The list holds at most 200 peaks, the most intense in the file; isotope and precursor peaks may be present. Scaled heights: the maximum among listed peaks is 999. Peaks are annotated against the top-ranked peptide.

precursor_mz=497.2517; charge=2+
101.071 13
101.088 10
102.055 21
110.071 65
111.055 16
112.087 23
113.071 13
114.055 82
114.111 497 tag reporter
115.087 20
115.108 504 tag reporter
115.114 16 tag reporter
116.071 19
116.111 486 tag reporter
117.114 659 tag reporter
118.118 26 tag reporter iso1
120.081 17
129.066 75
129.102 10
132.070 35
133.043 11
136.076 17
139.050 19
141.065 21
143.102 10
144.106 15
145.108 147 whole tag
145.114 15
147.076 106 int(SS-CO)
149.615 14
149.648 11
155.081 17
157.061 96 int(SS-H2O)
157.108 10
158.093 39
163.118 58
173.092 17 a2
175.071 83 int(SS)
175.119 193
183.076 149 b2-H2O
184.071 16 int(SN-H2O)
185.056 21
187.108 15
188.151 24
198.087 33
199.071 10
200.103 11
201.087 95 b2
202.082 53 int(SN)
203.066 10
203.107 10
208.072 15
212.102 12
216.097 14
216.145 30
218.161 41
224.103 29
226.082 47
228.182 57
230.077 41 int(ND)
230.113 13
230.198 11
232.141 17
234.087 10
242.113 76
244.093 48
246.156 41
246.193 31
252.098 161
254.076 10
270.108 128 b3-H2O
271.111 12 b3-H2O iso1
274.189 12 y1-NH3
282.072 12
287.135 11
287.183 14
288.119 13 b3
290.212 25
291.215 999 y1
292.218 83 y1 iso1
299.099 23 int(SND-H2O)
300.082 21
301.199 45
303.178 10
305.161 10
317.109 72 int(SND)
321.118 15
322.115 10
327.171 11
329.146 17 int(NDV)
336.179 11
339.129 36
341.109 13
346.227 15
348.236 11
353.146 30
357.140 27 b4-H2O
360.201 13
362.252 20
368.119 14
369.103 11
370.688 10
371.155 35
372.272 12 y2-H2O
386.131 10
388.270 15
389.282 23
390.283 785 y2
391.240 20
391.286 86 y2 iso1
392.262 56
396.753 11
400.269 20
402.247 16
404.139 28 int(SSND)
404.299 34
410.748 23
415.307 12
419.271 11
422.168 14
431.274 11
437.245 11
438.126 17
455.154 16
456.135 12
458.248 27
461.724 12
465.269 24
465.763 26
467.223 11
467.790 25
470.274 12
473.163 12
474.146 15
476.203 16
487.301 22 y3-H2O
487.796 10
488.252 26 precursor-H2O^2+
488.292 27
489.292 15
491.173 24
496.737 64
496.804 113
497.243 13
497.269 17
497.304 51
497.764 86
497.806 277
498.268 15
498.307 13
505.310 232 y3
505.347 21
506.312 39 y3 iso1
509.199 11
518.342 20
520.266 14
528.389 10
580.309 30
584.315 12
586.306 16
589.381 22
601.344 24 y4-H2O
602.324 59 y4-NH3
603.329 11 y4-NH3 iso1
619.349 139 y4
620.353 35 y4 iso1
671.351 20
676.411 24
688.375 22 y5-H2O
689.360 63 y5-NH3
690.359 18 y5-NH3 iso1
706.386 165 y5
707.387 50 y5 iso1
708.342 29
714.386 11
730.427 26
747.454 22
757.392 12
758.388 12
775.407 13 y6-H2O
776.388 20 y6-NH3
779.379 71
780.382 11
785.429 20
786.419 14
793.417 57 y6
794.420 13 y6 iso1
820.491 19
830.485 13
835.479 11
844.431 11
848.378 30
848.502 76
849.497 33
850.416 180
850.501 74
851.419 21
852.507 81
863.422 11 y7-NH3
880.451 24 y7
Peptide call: (ac)-ASSSNDVK(itraq4)
Probability correct: 0.99
Chemical formula: C37[13C]3H68N11[15N]O17 | Precursor error: -0.8 ppm | Bonds covered: 7 of 7 | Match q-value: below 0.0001 | Organism: Mus musculus | Measured neutral mass: 992.489 Da | Order not fixed by the main ion series: none

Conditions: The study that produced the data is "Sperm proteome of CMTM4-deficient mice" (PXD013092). Species of origin: Mus musculus. Conditions of this sample: material: sperm; itraq mix: Cmtm4 knockout and wild type. The proteins had been digested by trypsin. Instrument of acquisition: Q Exactive.